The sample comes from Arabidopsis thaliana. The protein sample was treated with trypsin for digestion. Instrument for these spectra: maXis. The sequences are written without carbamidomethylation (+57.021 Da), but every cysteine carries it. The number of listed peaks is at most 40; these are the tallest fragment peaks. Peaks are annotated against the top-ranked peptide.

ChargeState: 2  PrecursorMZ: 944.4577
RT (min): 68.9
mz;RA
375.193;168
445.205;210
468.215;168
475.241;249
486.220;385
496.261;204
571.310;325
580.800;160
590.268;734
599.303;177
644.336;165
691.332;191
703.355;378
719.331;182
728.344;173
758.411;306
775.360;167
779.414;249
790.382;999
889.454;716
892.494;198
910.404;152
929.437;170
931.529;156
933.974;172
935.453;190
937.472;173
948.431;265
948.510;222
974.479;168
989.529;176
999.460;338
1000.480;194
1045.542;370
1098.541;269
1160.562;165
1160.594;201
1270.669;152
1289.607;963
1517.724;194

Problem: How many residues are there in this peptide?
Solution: 17 residues in total.

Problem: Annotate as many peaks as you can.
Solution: y3 +WNR 475.241 | y4 +D 590.268 | y5 +I 703.355 | y6 +S 790.382 | y7 +V 889.454 | y9 +GV 1045.542 | y10 +N[Deamidated] 1160.562 | y11 +E 1289.607 | y13 +DI 1517.724 | b5 486.220 | b6 +I 599.303 | b7 +E 728.344 | b10 +N[Deamidated]GV 999.460 | b11 +V 1098.541 | b5-H2O 468.215 | a6 571.310 | p-H2O++ 935.453

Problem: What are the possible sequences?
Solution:
  GLAEDIEN[Deamidated]GVVSIDWNR (prob. 99%)

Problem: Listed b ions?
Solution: b5, b6, b7, b10 and b11.

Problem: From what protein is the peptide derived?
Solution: 110 kDa U5 small nuclear ribonucleoprotein component CLO (CLO, Q9LNC5), residues 709 to 725; number of other genes with the same peptide: 7.

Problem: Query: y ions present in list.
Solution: y3, y4, y5, y6, y7, y9, y10, y11 and y13.